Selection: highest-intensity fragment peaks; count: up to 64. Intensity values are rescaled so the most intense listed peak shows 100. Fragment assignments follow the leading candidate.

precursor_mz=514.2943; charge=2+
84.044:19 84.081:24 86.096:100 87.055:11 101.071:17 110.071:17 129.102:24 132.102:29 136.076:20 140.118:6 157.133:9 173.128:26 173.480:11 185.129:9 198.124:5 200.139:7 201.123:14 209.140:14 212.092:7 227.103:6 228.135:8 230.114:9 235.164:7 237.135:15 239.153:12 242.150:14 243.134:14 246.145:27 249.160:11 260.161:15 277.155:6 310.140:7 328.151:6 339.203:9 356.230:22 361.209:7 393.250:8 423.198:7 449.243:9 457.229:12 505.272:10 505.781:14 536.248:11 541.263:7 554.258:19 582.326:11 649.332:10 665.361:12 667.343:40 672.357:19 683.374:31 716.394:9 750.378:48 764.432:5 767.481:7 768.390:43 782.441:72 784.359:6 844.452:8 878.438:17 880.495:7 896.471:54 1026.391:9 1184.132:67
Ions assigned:
Imm-E-H2O 84.044
Imm-K-NH3 84.081
Imm-L/I 86.096
Imm-N 87.055
y1 132.102
y2-H2O 228.135
y2 246.145
int PET-H2O 310.140
int PET 328.151
b3-NH3 339.203
b3 356.230
prec-NH3²⁺ 505.781
int PETVN 541.263
b5 582.326
b6-H2O 665.361
y6 672.357
b6 683.374
b7-H2O 764.432
y7-H2O 768.390
b7 782.441
Match: KINPETVNL
Chance of being right: 0.99
PTMs: none | Calculated mass: 1026.5710 Da | Error: +3.0 ppm | Explained intensity: 42% | Protein: Protein CIP2A (CIP2A, Q8TCG1) | Protein positions: 895-903 | Protein's organism: Homo sapiens

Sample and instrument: The sample was prepared from Homo sapiens. Sample details: run type: fraction series; strain: SK-N-MC expressing HLA-A*02:01; material: cells; health: Ewing sarcoma; treatment: untreated; extract: HLA class I peptides (bb7.2 immunoprecipitation); fraction: 7. The peptides were not produced by a protease digestion step. The instrument was Orbitrap Fusion.